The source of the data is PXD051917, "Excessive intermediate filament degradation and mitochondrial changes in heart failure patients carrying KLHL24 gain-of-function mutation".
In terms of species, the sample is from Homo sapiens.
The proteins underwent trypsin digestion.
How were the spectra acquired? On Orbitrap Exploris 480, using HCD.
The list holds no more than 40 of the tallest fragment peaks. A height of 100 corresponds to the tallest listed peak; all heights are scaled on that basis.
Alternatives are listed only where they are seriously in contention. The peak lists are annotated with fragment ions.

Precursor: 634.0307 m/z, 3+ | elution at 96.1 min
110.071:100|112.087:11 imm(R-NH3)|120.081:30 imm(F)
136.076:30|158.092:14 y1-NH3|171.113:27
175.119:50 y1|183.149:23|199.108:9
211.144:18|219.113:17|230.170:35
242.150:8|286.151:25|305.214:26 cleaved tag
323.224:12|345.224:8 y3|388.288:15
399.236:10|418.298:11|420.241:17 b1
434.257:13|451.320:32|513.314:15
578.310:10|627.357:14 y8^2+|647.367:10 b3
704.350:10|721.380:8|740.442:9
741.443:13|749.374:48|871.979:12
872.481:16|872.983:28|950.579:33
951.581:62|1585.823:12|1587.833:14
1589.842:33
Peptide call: (tmtpro)-DINEAFK(tmtpro)ELGR (prob. 0.90)
Mods: a TMTpro tag on the N-terminus and a TMTpro tag on K7
Formula: C72[13C]14H140N18[15N]4O25
Theoretical neutral mass: 1899.0711 Da
Precursor error: -0.4 ppm
Intensity explained: 20%
Cleavages seen: 4 of 10
Likely also present: (tmtpro)-EGSGNPTPLINPLAGR (3+, m/z 633.02): 513.314 is y5; 578.310 is b3; 740.442 is y7; 749.374 is b5; 950.579 is y9